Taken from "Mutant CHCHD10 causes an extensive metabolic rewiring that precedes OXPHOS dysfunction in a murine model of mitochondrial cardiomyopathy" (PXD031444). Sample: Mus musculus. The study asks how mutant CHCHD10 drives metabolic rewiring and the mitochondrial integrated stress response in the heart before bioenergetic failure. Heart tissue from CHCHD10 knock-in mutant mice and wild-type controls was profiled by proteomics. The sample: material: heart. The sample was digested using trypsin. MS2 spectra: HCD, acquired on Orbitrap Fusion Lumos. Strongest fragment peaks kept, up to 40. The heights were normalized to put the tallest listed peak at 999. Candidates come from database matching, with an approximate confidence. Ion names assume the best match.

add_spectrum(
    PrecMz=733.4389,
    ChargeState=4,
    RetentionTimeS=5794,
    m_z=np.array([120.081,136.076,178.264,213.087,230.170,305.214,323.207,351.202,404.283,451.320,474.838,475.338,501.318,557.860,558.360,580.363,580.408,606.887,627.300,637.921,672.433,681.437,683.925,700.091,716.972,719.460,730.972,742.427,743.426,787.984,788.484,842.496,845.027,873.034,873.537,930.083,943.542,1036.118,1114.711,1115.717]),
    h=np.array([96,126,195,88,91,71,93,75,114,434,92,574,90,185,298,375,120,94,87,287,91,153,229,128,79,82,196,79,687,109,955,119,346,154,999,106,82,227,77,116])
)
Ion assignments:
136.076: immonium Y
305.214: whole tag
404.283: b1
451.320: y1
475.338: b3++
580.363: y2
580.408: b5++
627.300: int(PLDSVD)
637.921: b6++
672.433: b7-H2O++
681.437: b7++
730.972: b8++
743.426: y3
788.484: b9++
842.496: y4
845.027: b10++
873.537: b11++
930.083: b12++
943.542: y5
1036.118: b14-H2O++
Top candidate: (tmtpro)-VLK(tmtpro)PLDSVDLGLETVYEK(tmtpro) [0.99]
Modifications: a TMTpro tag on the N-terminus, a TMTpro tag on K3 and a TMTpro tag on K18 | Formula: C116[13C]21H227N23[15N]6O39 | Calculated mass: 2929.7198 Da | Error: +2.3 ppm | Share of listed intensity explained: 72% | Bond coverage: 15 of 17 | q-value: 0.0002 | Species: Mus musculus | Order not shown by the fragments: L2-K3, P4-L5